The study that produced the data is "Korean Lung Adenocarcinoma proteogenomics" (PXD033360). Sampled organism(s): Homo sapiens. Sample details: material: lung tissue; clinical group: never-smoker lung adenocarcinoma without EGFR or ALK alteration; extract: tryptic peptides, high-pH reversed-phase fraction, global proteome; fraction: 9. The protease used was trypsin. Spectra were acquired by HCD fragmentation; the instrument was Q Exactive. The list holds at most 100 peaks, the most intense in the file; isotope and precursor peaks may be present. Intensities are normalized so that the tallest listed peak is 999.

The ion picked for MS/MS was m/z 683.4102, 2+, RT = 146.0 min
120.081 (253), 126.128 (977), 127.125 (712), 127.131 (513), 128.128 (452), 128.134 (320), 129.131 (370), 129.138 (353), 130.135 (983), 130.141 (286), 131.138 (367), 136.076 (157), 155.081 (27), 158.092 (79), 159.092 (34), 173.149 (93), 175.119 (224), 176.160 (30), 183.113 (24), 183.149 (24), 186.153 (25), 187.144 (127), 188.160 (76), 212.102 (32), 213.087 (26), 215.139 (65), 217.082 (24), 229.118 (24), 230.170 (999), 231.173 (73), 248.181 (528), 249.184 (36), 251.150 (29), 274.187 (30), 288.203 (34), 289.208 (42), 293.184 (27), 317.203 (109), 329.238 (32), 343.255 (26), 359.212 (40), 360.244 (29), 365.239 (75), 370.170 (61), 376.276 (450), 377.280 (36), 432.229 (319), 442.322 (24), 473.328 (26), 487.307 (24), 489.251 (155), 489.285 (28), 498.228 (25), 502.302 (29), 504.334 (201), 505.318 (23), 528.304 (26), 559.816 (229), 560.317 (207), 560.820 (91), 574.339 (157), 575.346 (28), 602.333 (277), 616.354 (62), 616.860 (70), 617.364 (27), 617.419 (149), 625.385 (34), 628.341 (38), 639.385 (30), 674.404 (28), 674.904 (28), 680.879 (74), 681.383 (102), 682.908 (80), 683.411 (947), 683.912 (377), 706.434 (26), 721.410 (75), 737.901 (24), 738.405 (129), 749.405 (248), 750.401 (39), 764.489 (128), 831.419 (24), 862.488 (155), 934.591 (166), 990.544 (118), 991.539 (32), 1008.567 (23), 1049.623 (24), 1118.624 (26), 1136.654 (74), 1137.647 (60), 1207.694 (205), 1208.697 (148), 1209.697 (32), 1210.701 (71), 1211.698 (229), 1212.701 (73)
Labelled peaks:
whole tag 230.170
reporter ion 130.135
reporter ion 126.128
precursor++ 683.411
reporter ion 127.125
reporter ion 127.131
reporter ion 128.128
y1 376.276
precursor++ isotope 683.912
reporter ion 129.131
reporter ion 131.138
reporter ion 129.138
reporter ion 128.134
b2 432.229
reporter ion 130.141
b4 602.333
Imm-F 120.081
b5 749.405
y2 504.334
y6 934.591
a4 574.339
b3 489.251
b6 862.488
y3 617.419
y4 764.489
b7 990.544
b1 317.203
a5 721.410
whole tag isotope 231.173
a1 289.208
b5 isotope 750.401
y1 isotope 377.280
b7 isotope 991.539
int. LFLQ 502.302
precursor-H2O++ 674.404
precursor-NH3++ 674.904
a4 isotope 575.346
y7 1049.623
y2-NH3 487.307
Matches:
- (+229.16)-SDGLFLQK(+229.16) 0.99
PTMs: a TMT 6/10/11-plex tag on the N-terminus and a TMT 6/10/11-plex tag on K8
Elemental formula: C57[13C]8H106N12[15N]2O17
Error: -0.8 ppm
Backbone bonds with an ion: 7 of 7
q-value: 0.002
Protein match: Isocitrate dehydrogenase [NAD] subunit alpha, mitochondrial (IDH3A, P50213)
Location: 207-214
Protein's organism: Homo sapiens
Order not fixed by the main ion series: none